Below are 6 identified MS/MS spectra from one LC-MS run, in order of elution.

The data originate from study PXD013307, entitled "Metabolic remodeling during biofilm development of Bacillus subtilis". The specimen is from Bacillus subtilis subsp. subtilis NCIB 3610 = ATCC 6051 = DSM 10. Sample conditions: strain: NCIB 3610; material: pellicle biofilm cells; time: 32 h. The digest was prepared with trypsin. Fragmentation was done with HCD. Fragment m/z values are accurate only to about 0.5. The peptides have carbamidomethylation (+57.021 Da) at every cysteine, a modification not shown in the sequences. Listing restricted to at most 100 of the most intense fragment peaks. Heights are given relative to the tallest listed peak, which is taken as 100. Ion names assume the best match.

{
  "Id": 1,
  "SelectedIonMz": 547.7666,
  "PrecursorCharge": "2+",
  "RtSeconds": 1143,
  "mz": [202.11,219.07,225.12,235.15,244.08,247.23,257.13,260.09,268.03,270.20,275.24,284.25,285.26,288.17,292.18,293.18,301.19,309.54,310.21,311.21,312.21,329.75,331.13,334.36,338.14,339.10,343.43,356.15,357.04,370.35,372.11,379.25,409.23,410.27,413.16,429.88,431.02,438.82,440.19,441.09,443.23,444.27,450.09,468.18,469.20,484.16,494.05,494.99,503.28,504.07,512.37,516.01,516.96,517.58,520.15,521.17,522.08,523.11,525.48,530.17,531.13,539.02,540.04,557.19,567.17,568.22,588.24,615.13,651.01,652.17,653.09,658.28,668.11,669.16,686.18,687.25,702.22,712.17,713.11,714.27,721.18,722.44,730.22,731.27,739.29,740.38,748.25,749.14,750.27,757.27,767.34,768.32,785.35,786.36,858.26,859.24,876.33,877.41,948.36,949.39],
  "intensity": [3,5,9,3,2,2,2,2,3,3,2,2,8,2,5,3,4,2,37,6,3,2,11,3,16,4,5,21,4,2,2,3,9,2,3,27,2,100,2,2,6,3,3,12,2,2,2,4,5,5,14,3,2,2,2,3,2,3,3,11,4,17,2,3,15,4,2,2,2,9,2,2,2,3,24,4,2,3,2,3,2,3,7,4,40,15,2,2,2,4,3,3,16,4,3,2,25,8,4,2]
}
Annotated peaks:
mz,ion
219.07,b2
292.18,y2-H2O
310.21,y2
338.14,b3-H2O
356.15,b3
357.04,b3 M+1
409.23,y3
410.27,y3 M+1
429.88,y7-H2O++
438.82,y7++
443.23,b4
512.37,y8++
539.02,p-H2O++
557.19,b5
652.17,y5
653.09,y5 M+1
669.16,b6-NH3
686.18,b6
687.25,b6 M+1
739.29,y6
740.38,y6 M+1
767.34,b7-H2O
785.35,b7
786.36,b7 M+1
876.33,y7
877.41,y7 M+1
948.36,b8
949.39,b8 M+1
Sequences that fit: {"AFHSNEVYK": 0.99}
Formula: C50H71N13O15
Protein match: Toxin YwqJ (ywqJ, P96722)
Protein positions: 208-216
Organism: Bacillus subtilis
Observed mass: 1093.519 Da

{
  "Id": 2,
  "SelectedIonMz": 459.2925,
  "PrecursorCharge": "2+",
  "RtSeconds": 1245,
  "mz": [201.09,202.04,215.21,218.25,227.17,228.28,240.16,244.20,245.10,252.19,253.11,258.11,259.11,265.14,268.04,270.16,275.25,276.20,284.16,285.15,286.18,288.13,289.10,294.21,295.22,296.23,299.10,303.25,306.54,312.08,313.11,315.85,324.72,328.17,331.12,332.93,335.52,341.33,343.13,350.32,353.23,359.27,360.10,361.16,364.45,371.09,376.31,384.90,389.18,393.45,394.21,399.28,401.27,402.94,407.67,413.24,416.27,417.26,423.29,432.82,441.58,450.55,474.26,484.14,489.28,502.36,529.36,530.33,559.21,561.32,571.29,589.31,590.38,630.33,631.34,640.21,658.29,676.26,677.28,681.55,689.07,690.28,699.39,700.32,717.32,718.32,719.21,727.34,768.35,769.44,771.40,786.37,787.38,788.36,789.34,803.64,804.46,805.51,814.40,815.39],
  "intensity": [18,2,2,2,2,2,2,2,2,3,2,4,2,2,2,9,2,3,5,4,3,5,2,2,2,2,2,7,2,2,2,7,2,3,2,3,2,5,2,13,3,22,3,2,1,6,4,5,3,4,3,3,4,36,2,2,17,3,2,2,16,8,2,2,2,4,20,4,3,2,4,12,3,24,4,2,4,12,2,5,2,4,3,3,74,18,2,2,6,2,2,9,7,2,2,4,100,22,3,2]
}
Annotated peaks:
mz,ion
201.09,b2
270.16,b3-H2O
288.13,b3
303.25,y2
350.32,y6-H2O++
359.27,y6++
389.18,b4
399.28,y3-NH3
402.94,y7++
416.27,y3
417.26,y3 M+1
529.36,y4
530.33,y4 M+1
630.33,y5
631.34,y5 M+1
699.39,y6-H2O
717.32,y6
718.32,y6 M+1
786.37,y7-H2O
804.46,y7
805.51,y7 M+1
Sequences that fit: {"ISSTIIRK": 0.99}
Formula: C40H76N12O12
Protein match: ATP-dependent protease PrkA (prkA, P39134)
Protein positions: 418-425
Organism: Bacillus subtilis
Observed mass: 916.570 Da

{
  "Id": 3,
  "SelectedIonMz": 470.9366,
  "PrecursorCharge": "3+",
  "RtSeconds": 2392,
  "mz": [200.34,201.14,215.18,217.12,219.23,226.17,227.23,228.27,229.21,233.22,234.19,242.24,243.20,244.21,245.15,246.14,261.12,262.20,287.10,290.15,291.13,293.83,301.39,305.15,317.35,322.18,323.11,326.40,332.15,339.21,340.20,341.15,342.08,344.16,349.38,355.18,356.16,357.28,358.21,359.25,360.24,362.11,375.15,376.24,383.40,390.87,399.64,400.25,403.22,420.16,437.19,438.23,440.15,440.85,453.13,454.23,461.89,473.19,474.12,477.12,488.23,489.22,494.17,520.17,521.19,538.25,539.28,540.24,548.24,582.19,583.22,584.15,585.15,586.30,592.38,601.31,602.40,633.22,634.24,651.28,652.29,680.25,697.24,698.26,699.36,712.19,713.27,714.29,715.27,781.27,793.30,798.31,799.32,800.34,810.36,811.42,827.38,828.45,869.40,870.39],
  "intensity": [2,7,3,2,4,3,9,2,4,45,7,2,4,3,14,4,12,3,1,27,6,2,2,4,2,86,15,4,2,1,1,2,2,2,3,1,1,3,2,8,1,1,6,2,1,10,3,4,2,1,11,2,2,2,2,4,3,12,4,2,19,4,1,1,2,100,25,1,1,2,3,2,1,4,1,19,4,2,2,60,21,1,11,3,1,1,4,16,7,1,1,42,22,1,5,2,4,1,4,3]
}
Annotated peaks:
mz,ion
201.14,a2
357.28,b3
359.25,y3
360.24,y3 M+1
488.23,y4
489.22,y4 M+1
601.31,y5
602.40,y5 M+1
697.24,b6
698.26,b6 M+1
714.29,y6
715.27,y6 M+1
810.36,b7
811.42,b7 M+1
Sequences that fit: {"DLKDPQIIEIAR": 0.90}
Formula: C62H107N17O20
Protein match: Ribonuclease HIII (rnhC, P94541)
Protein positions: 136-147
Organism: Bacillus subtilis
Observed mass: 1409.788 Da

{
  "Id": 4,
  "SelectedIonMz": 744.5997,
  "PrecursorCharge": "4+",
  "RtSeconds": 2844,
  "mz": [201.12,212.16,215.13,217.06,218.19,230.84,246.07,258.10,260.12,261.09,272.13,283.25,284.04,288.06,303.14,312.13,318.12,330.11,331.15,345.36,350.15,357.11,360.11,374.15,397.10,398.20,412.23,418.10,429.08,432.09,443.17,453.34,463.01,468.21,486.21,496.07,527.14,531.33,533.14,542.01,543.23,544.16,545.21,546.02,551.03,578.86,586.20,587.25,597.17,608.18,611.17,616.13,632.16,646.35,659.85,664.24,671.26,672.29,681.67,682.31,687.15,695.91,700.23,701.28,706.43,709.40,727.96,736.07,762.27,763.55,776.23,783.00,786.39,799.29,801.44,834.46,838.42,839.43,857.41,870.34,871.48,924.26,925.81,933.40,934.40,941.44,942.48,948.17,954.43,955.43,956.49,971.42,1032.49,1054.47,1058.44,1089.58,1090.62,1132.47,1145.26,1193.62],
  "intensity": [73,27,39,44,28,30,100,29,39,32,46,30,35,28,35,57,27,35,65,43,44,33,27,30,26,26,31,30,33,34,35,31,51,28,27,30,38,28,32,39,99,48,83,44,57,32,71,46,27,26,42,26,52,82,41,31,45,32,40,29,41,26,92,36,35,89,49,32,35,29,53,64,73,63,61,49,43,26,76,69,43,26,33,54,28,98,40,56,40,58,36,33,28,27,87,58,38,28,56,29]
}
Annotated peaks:
mz,ion
201.12,b2
260.12,y2
288.06,b5++
330.11,b3
331.15,y3
486.21,y9++
543.23,y5
544.16,y5 M+1
608.18,y11++
671.26,y6
706.43,b12++
709.40,y13++
783.00,y14++
786.39,y7
857.41,y8
924.26,b8
971.42,y9
Sequences that fit: {"LSEMNPDHIFVQFSDDENADKPDALK": 0.99}
Formula: C129H195N33O46S
Protein match: Iron-uptake system-binding protein (feuA, P40409)
Protein positions: 242-267
Organism: Bacillus subtilis
Observed mass: 2974.370 Da

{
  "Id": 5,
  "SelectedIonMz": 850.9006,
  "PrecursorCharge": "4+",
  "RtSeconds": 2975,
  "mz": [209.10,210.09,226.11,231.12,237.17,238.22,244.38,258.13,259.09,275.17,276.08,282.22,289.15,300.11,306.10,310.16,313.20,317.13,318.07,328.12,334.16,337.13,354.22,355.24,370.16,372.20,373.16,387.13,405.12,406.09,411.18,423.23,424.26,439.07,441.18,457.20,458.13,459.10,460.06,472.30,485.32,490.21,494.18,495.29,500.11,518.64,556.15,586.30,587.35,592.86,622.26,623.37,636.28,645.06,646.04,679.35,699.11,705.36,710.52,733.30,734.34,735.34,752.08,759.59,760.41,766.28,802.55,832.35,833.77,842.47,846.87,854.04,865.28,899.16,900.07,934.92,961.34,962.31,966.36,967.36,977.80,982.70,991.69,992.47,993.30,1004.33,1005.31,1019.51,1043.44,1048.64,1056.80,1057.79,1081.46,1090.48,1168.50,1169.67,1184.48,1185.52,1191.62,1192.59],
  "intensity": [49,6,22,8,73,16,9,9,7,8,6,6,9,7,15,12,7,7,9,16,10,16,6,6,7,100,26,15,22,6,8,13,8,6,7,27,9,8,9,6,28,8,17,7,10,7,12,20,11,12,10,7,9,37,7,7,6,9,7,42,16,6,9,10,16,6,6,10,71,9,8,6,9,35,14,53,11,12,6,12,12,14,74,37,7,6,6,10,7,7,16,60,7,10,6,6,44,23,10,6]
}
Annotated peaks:
mz,ion
209.10,a2
237.17,b2
258.13,y2-NH3
275.17,y2
354.22,y3-H2O
372.20,y3
373.16,y3 M+1
405.12,b3-H2O
406.09,b3-H2O M+1
423.23,b3
485.32,y4
490.21,b10++
494.18,b4
495.29,b4 M+1
586.30,y5
622.26,b6
645.06,y11++
679.35,b7
733.30,y6
734.34,y6 M+1
766.28,b8
832.35,y7
833.77,b16++
865.28,b9
899.16,b17++
991.69,b19++
1056.80,b20++
1090.48,y9 or b11-H2O
1191.62,y10
1192.59,y10 M+1
Sequences that fit: {"HVWAGAGSVNESGHEFMANMPTEEVFTLPQK": 0.99}
Formula: C150H222N40O47S2
Protein match: Aminopeptidase AmpS (ampS, P39762)
Protein positions: 227-257
Organism: Bacillus subtilis
Observed mass: 3399.573 Da

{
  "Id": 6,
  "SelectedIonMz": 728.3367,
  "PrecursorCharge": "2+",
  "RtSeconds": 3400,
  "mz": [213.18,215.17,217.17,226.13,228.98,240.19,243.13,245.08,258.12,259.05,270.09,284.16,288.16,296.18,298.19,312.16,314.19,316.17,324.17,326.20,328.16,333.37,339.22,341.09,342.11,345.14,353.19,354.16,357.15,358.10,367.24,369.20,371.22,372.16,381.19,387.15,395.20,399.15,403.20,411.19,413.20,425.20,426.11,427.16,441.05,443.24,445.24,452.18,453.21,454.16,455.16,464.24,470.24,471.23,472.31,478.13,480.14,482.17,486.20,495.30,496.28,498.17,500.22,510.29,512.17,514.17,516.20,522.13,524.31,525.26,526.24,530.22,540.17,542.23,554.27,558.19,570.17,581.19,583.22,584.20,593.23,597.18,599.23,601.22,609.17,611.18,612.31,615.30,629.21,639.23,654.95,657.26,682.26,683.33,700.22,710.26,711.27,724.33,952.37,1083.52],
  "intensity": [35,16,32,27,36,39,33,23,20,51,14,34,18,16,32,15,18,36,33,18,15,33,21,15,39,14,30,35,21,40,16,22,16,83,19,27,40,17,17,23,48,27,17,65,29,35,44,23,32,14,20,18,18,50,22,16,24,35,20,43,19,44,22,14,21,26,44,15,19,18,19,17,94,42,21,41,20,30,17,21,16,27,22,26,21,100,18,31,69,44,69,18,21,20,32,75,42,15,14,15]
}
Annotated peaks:
mz,ion
217.17,a2
245.08,b2
284.16,b3-H2O
333.37,y2
345.14,a4
480.14,y3
486.20,b5-H2O
542.23,y8++
601.22,b6-H2O
609.17,y4
654.95,y11++
724.33,y5
952.37,y7
1083.52,y8
Sequences that fit: {"FPGAMDIDEFWK": 0.90}
Formula: C69H94N14O19S
Protein match: Polyketide synthase PksJ (pksJ, P40806)
Protein positions: 3351-3362
Organism: Bacillus subtilis
Observed mass: 1454.659 Da